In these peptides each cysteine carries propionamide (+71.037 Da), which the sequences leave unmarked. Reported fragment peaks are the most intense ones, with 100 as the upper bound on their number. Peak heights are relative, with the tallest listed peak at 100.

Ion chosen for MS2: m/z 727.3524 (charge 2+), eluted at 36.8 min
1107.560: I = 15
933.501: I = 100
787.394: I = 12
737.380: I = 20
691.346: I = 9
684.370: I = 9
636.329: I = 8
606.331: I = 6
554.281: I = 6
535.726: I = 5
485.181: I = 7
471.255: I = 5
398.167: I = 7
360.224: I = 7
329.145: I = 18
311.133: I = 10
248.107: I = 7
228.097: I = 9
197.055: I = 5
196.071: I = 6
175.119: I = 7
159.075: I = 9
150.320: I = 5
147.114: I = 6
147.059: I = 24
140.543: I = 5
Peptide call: ASSTCPVTFENVK
Chance of being right: 0.99
Could also be: none
Protein match: Short/branched chain specific acyl-CoA dehydrogenase, mitochondrial (ACADSB, Q5EAD4)
Residues: 257-269
Precursor neutral mass: 1452.690 Da
Annotation: 147.11 y1; 159.08 b2; 228.10 b3-H2O; 329.15 b4-H2O; 360.22 y3; 471.26 y4-H2O; 554.28 y9 2+; 636.33 y5; 737.38 y6; 933.50 y8; 1107.56 y9

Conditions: Sample species: Bos taurus. Recorded for this sample: strain: German Holstein; material: kidney cortex and medulla; medium: total mixed ration, 15% crude protein. The sample was digested using trypsin. Acquired on Q Exactive HF.